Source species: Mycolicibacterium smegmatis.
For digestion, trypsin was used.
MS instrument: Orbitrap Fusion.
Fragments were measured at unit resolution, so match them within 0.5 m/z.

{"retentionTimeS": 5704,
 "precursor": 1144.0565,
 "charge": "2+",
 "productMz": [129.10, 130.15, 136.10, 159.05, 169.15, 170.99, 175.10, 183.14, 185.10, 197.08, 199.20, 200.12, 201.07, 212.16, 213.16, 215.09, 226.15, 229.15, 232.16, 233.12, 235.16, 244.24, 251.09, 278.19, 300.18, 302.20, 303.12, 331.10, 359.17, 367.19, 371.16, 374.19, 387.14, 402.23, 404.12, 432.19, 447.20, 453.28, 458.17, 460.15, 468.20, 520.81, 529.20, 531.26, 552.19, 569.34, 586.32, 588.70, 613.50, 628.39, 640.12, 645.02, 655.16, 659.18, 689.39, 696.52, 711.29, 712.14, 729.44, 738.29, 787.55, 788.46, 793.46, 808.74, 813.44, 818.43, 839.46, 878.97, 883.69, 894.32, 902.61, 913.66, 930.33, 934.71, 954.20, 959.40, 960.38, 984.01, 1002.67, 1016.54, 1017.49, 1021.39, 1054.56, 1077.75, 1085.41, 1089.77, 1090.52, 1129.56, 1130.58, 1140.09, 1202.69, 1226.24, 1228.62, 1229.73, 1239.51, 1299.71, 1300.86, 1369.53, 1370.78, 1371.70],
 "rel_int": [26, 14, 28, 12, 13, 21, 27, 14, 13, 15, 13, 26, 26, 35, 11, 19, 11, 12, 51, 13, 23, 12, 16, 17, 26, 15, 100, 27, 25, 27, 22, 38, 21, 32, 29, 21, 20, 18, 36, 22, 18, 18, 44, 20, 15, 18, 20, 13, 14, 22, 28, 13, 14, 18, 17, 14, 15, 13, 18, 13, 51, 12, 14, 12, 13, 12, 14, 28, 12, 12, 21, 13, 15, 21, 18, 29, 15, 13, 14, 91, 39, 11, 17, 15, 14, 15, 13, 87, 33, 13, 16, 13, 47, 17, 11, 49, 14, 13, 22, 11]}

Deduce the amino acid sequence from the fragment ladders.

A neutral mass of 2286.098 Da follows from the precursor at m/z 1144.0565 with charge 2+.

y series, read from the C-terminus, starting from water plus a proton (19.018):
y1 175.10: +156.08 = R
y3 359.17: +184.07 = possibly A + L/I, or P + S (order not shown)
y4 458.17: +99.00 = V
y ion 787.55: +329.38 = a gap, left open
y ion 902.61: +115.06 = D
y ion 959.40: +56.79 = G
y ion 1016.54: +57.14 = G
y ion 1129.56: +113.02 = L/I
y ion 1228.62: +99.06 = V
y ion 1299.71: +71.09 = A
y ion 1370.78: +71.07 = A
Taking the last y ion from MH+ leaves 916.33 = a gap, left open

Take a proton (1.007) as the start and read the b series from the N-terminus:
b2 232.16: +231.15 = possibly A + C(+57.02) (order not shown)
b3 303.12: +70.96 = A
b4 402.23: +99.11 = V
b5 531.26: +129.03 = E
b6 628.39: +97.13 = P
b7 729.44: +101.05 = T

Given the precursor mass, the b ion at 729.44 and the y ion at 1370.78 break bonds that are 187.89 apart: possibly G + M, or S + T (order not shown)

Result: <gap 231.15>AVEPT<gap 187.89>AAVLGGD<gap 329.38>V<gap 184.07>R, incomplete where a mass is shown. Mass does not tell L from I, so L stands for either.

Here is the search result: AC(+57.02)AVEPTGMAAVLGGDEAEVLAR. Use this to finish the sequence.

AC(+57.02) accounts for the 231.15 gap (calc. 231.068).
GM accounts for the 187.89 gap (calc. 188.062).
EAE accounts for the 329.38 gap (calc. 329.122).
LA accounts for the 184.07 gap (calc. 184.121).
Peptide mass: 2286.098 Da (calculated).

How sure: very strong
Fragment annotation: 175.10 is y1, 229.15 is y2-NH3, 232.16 is b2, 303.12 is b3, 359.17 is y3, 374.19 is a4, 402.23 is b4, 458.17 is y4, 531.26 is b5, 569.34 is y5-H2O, 628.39 is b6, 711.29 is b7-H2O, 729.44 is b7, 787.55 is y7, 788.46 is y7 13C, 878.97 is y18++, 902.61 is y8, 959.40 is y9, 960.38 is y9 13C, 1016.54 is y10, 1017.49 is y10 13C, 1129.56 is y11, 1130.58 is y11 13C, 1228.62 is y12, 1229.73 is y12 13C, 1299.71 is y13, 1300.86 is y13 13C, 1370.78 is y14, 1371.70 is y14 13C